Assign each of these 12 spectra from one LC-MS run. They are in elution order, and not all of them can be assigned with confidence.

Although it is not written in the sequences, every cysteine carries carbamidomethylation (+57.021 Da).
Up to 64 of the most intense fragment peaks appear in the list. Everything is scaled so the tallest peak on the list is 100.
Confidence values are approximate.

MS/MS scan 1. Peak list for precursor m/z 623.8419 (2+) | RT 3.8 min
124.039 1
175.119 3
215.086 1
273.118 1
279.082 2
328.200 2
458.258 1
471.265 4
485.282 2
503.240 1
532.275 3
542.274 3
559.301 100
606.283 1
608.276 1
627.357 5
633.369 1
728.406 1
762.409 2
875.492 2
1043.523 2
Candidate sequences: not identified

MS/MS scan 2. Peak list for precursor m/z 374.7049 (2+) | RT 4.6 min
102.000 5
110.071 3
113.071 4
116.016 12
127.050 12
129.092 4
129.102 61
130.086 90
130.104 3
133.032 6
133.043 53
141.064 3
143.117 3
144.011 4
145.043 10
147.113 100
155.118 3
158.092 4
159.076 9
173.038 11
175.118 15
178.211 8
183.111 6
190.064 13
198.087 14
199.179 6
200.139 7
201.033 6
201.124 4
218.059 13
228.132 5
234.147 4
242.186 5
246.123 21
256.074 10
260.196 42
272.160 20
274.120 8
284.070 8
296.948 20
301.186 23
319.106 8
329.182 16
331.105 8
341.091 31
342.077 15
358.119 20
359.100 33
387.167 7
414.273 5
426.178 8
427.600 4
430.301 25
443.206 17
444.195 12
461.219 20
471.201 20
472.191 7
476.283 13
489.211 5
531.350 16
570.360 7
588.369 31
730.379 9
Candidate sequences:
  CGTGLIK	85%
  another sequence or form	15%
Fragment ions: 129.102 -> y1-H2O; 130.086 -> y1-NH3; 130.104 -> y1-H2O+i; 133.043 -> a1; 141.064 -> internal GT-H2O; 147.113 -> y1; 159.076 -> internal GT; 190.064 -> a2; 218.059 -> b2; 242.186 -> y2-H2O; 260.196 -> y2; 272.160 -> internal TGL; 319.106 -> b3; 329.182 -> internal GTGL; 358.119 -> b4-H2O; 430.301 -> y4; 461.219 -> a5; 471.201 -> b5-H2O; 489.211 -> b5; 531.350 -> y5; 570.360 -> y6-H2O; 588.369 -> y6

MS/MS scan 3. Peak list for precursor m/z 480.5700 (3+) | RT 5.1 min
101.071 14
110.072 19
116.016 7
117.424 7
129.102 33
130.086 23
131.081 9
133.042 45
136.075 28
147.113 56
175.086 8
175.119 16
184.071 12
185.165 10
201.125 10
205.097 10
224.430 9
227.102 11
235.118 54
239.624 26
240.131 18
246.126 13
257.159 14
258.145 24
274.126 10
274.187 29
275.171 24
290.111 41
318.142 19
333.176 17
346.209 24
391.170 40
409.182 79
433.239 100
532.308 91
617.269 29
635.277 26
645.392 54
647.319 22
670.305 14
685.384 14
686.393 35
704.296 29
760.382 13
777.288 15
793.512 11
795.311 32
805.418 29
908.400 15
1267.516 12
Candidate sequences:
  HPSSPECLVSAQK	99%
Fragment ions: 101.071 -> imm(Q); 110.072 -> imm(H); 129.102 -> y1-H2O; 130.086 -> y1-NH3; 133.042 -> imm(C(cam)); 147.113 -> y1; 205.097 -> b4^2; 227.102 -> internal PE; 235.118 -> b2; 257.159 -> y2-H2O; 258.145 -> y2-NH3; 275.171 -> y2; 318.142 -> b6^2; 346.209 -> y3; 391.170 -> b4-H2O; 409.182 -> b4; 433.239 -> y4; 532.308 -> y5; 617.269 -> b6-H2O; 635.277 -> b6; 645.392 -> y6; 795.311 -> b7; 805.418 -> y7

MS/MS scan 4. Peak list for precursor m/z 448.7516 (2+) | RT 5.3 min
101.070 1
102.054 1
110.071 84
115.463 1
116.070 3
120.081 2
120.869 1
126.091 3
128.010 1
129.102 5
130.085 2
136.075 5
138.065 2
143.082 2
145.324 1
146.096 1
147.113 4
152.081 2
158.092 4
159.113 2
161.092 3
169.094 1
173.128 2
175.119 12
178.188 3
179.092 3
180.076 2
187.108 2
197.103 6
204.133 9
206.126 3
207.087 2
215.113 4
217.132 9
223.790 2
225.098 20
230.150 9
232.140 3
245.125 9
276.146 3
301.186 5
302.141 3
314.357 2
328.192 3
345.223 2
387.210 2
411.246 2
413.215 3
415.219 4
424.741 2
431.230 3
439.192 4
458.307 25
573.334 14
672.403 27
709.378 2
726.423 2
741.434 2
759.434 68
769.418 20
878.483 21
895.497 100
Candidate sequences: no peptide assigned

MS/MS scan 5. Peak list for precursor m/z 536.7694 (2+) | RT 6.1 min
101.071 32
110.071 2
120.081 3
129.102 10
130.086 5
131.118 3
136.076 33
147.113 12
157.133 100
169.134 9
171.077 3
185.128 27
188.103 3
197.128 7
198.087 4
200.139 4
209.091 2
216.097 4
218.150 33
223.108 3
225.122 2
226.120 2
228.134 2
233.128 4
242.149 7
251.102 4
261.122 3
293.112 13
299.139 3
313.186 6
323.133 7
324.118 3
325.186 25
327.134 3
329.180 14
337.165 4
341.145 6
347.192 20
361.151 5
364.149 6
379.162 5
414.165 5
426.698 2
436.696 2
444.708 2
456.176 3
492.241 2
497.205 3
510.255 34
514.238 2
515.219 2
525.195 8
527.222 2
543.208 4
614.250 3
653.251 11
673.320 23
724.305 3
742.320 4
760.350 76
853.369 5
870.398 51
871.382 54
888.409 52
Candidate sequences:
  ALQSYYEAK	99%
Fragment ions: 101.071 -> imm(Q); 129.102 -> y1-H2O; 130.086 -> y1-NH3; 136.076 -> imm(Y); 147.113 -> y1; 157.133 -> a2; 185.128 -> b2; 188.103 -> internal QS-CO; 198.087 -> internal QS-H2O; 200.139 -> y2-H2O; 216.097 -> internal QS; 218.150 -> y2; 223.108 -> internal SY-CO; 242.149 -> internal LQ; 251.102 -> internal SY; 293.112 -> internal YE; 299.139 -> internal YY-CO; 313.186 -> b3; 327.134 -> internal YY; 329.180 -> y3-H2O; 337.165 -> y5^2; 347.192 -> y3; 361.151 -> internal QSY-H2O; 364.149 -> internal YEA; 379.162 -> internal QSY; 414.165 -> internal SYY; 444.708 -> y7^2; 456.176 -> internal YYE; 492.241 -> y4-H2O; 510.255 -> y4; 543.208 -> internal SYYE; 673.320 -> y5; 760.350 -> y6; 870.398 -> y7-H2O; 871.382 -> y7-NH3; 888.409 -> y7

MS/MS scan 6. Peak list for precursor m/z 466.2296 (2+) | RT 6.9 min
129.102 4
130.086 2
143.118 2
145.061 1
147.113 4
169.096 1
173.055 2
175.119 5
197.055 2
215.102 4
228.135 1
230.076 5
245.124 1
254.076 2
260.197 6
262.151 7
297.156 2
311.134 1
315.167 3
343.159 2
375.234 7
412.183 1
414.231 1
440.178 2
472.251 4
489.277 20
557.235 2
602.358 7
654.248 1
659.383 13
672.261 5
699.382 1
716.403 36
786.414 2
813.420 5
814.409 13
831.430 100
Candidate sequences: no reliable match

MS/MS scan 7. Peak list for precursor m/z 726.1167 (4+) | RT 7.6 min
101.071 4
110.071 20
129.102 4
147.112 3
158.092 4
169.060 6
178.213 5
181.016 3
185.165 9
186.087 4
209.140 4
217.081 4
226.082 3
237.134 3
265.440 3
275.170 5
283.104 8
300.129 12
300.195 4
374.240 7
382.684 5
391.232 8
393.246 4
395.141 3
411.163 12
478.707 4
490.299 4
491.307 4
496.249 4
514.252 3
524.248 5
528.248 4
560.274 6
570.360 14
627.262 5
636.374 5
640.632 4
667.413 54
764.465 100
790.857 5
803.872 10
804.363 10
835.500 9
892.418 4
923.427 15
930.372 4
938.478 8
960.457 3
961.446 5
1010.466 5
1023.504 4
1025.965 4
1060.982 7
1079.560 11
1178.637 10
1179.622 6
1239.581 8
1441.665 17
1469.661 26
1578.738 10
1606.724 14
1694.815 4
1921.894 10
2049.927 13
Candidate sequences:
  QGNQLQMQVHEGHHVVDEAPPPVVGAK	90%
Fragment ions: 101.071 -> a1; 110.071 -> imm(H); 129.102 -> y1-H2O; 147.112 -> y1; 158.092 -> a2; 169.060 -> b2-NH3; 186.087 -> b2; 209.140 -> internal VH-CO; 237.134 -> internal VH; 275.170 -> y3; 283.104 -> b3-NH3; 300.129 -> b3; 374.240 -> y4; 391.232 -> internal PPPV; 393.246 -> internal PPVV; 411.163 -> b4-NH3; 490.299 -> internal PPPVV; 524.248 -> b5-NH3; 570.360 -> y6; 667.413 -> y7; 764.465 -> y8; 803.872 -> b14-H2O^2; 804.363 -> b14-NH3^2; 835.500 -> y9; 1010.466 -> b9-NH3; 1060.982 -> b19-NH3^2; 1079.560 -> y11; 1178.637 -> y12; 1469.661 -> b13-H2O; 1606.724 -> b14-H2O; 2049.927 -> b18-NH3

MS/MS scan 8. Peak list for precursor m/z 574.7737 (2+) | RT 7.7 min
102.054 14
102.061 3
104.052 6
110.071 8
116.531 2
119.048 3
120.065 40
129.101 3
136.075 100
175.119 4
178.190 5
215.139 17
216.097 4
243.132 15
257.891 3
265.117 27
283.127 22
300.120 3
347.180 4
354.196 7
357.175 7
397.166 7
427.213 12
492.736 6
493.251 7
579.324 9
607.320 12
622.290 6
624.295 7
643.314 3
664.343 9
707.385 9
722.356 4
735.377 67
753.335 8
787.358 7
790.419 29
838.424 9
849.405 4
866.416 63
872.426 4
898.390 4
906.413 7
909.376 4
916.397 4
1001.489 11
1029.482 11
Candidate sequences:
  LENLHGAMYT	99%
Fragment ions: 102.054 -> y1-H2O; 104.052 -> imm(M); 110.071 -> imm(H); 120.065 -> y1; 136.075 -> imm(Y); 215.139 -> a2; 243.132 -> b2; 265.117 -> y2-H2O; 283.127 -> y2; 357.175 -> b3; 397.166 -> internal HGAM; 579.324 -> a5; 607.320 -> b5; 664.343 -> b6; 707.385 -> a7; 735.377 -> b7; 838.424 -> a8; 866.416 -> b8; 906.413 -> y8; 1001.489 -> a9; 1029.482 -> b9

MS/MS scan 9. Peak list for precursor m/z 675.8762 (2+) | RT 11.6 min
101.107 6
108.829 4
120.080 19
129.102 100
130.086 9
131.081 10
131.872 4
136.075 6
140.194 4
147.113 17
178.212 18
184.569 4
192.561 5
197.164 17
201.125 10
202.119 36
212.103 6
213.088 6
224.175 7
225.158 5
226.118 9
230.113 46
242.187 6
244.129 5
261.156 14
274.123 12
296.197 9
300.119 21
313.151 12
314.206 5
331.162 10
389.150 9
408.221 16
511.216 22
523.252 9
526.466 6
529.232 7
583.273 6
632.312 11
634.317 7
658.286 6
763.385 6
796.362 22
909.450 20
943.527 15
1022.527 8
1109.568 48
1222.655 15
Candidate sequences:
  KLSLLCIDFNK	99%
Fragment ions: 101.107 -> a1; 120.080 -> imm(F); 129.102 -> y1-H2O; 130.086 -> y1-NH3; 147.113 -> y1; 224.175 -> b2-H2O; 225.158 -> b2-NH3; 242.187 -> b2; 244.129 -> y2-NH3; 261.156 -> y2; 296.197 -> internal LSL-H2O; 314.206 -> internal LSL; 389.150 -> internal CID; 408.221 -> y3; 523.252 -> y4; 796.362 -> y6; 909.450 -> y7; 943.527 -> b8; 1022.527 -> y8; 1109.568 -> y9; 1222.655 -> y10

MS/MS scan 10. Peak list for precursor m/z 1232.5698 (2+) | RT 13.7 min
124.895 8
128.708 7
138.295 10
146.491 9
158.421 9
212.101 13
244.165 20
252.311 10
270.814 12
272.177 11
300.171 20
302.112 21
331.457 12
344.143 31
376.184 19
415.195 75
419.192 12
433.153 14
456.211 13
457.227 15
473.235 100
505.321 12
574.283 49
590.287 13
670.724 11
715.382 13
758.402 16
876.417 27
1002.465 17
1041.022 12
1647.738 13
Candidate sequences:
  IWDMYGPQTQLEEDAITPNDK	90%
Fragment ions: 212.101 -> internal PN; 272.177 -> a2; 300.171 -> b2; 302.112 -> internal WD; 376.184 -> y3; 415.195 -> b3; 433.153 -> internal WDM; 456.211 -> y4-NH3; 473.235 -> y4; 574.283 -> y5; 758.402 -> y7; 1002.465 -> y9

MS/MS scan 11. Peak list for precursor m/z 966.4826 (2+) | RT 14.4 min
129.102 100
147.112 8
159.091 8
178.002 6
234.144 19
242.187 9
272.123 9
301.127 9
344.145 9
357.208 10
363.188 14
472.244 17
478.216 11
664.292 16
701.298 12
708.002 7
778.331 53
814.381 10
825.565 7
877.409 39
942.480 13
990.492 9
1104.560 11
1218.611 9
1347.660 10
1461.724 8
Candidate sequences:
  IKDDLEDLIVNWDESK	99%
Fragment ions: 129.102 -> y1-H2O; 147.112 -> y1; 159.091 -> imm(W); 234.144 -> y2; 242.187 -> b2; 344.145 -> internal DDL; 357.208 -> b3; 363.188 -> y3; 472.244 -> b4; 478.216 -> y4; 664.292 -> y5; 778.331 -> y6; 877.409 -> y7; 942.480 -> b8; 990.492 -> y8; 1218.611 -> y10; 1347.660 -> y11

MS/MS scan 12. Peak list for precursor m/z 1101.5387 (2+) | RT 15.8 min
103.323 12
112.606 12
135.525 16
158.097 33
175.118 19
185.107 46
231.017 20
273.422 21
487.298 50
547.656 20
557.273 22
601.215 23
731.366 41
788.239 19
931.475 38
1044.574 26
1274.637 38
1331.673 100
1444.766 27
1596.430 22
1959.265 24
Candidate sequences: none found

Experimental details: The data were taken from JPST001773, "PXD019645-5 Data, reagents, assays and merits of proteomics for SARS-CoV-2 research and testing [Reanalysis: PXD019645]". Digestion was done with trypsin. The experiment used Orbitrap Fusion Lumos as its mass spectrometer.